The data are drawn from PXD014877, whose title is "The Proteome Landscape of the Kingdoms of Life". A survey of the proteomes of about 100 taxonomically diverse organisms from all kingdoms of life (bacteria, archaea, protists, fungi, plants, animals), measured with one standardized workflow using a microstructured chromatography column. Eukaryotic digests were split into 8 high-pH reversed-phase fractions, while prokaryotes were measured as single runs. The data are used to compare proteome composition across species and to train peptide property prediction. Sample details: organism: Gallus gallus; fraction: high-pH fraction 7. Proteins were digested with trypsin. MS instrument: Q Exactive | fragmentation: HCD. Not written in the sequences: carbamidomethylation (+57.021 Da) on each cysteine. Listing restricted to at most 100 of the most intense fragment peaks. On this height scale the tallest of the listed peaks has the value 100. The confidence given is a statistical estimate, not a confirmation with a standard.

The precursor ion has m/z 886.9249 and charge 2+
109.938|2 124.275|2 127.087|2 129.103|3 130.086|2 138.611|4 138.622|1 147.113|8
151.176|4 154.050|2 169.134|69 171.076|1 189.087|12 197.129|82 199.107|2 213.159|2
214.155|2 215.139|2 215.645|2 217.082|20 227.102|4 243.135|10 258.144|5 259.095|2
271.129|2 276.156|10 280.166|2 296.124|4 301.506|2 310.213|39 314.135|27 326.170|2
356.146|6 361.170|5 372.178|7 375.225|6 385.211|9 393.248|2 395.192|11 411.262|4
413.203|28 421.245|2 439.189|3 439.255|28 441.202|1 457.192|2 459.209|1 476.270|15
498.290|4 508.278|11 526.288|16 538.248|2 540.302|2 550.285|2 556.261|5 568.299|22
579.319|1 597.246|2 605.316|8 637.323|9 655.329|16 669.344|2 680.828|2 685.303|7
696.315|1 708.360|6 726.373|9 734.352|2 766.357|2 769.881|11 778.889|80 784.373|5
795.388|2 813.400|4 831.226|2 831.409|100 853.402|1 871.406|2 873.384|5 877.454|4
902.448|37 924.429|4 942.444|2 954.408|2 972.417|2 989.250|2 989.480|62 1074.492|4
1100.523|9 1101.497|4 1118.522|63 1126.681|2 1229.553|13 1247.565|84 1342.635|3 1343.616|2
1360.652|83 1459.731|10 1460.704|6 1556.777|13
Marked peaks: {"147.11": "y1+", "276.16": "y2+", "375.23": "y3+", "476.27": "y4+", "605.32": "y5+", "734.35": "y6+", "831.41": "y7+", "902.45": "y8+", "989.48": "y9+", "1118.52": "y10+", "1247.57": "y11+", "1360.65": "y12+", "680.83": "y12++", "1459.73": "y13+", "1556.78": "y14+", "778.89": "y14++", "217.08": "b2+", "314.14": "b3+", "413.20": "b4+", "526.29": "b5+", "655.33": "b6+", "784.37": "b7+", "871.41": "b8+", "942.44": "b9+", "129.10": "y1-H2O+", "130.09": "y1-NH3+", "258.14": "y2-H2O+", "813.40": "y7-H2O+", "1101.50": "y10-NH3+", "1229.55": "y11-H2O+", "1342.64": "y12-H2O+", "1343.62": "y12-NH3+", "769.88": "y14-H2O++", "296.12": "b3-H2O+", "395.19": "b4-H2O+", "508.28": "b5-H2O+", "637.32": "b6-H2O+", "766.36": "b7-H2O+", "853.40": "b8-H2O+", "924.43": "b9-H2O+", "189.09": "a2+", "385.21": "a4+", "498.29": "a5+", "169.13": "int. PV-CO", "197.13": "int. PV", "199.11": "int. EP-CO", "213.16": "int. VL", "215.14": "int. LE-CO", "227.10": "int. EP", "243.14": "int. LE", "259.10": "int. EE", "310.21": "int. PVL", "326.17": "int. EPV", "356.15": "int. PEE", "372.18": "int. LEE", "439.26": "int. EPVL", "457.19": "int. PEET", "459.21": "int. LEES", "556.26": "int. PEETV", "568.30": "int. PVLEE", "685.30": "int. PEETVE"}
Candidates:
  SEPVLEESAPEETVEK 99%
Modifications: none
Molecular formula: C75H121N17O32
Matched intensity: 91%
Bonds covered: 14 of 15
Observed mass: 1771.835 Da
Residues whose order the peaks leave open: S1-E2